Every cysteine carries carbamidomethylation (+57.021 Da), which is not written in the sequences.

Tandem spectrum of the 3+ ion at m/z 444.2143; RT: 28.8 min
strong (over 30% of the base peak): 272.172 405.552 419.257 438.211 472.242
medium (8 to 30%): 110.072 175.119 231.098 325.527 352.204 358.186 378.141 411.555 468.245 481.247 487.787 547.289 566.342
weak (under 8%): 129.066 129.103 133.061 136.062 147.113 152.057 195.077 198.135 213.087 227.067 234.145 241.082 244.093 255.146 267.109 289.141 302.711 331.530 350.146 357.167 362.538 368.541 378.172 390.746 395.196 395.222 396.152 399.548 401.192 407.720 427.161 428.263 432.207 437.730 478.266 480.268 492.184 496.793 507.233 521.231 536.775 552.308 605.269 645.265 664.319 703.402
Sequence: EEHGGLIRS(ph)PR
Confidence in the match: almost certain
Also possible: nothing close
Modified residues: phosphorylation on S9; Formula: C52H88N19O20P; Theoretical neutral mass: 1329.6191 Da; Cleavages seen: 4 of 10; Protein match: Splicing factor U2AF 65 kDa subunit (U2AF2, P26368); Measured neutral mass: 1329.621 Da
Annotated peaks: 272.172 (y2), 438.211 (precursor-H2O+++), 419.257 (y8-H3PO4++), 411.555 (precursor-H3PO4+++), 110.072 (imm(H)), 487.787 (y9-H3PO4++), 358.186 (y9+++), 378.141 (b3-H2O), 468.245 (y8++), 231.098 (a2), 175.119 (y1), 481.247 (b9-H3PO4++), 521.231 (b9-H2O++), 396.152 (b3), 492.184 (b5-H2O), 605.269 (b6-H2O), 390.746 (y7-H3PO4++), 536.775 (y9++), 552.308 (y10-H3PO4++), 437.730 (b8-H2O++), 255.146 (y2-NH3), 241.082 (b2-H2O), 267.109 (int(EH))

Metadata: Organism: Homo sapiens. Cryostat sections lysed in SDS/DTT, alkylated, ethanol precipitated; lysines chemically acetylated with NAS-d3 for global/acetylome, or Fe(III)-IMAC phosphopeptide enrichment; tryptic digestion; nanoLC C18 on Q Exactive HF-X, top20 or top15 DDA. Recorded for this sample: material: brain tissue, hippocampal formation; clinical group: Alzheimer's disease (Braak stage III-IV); extract: Fe(III)-IMAC phosphopeptide enrichment. Peptides were produced with trypsin as the protease. Fragmentation used: HCD.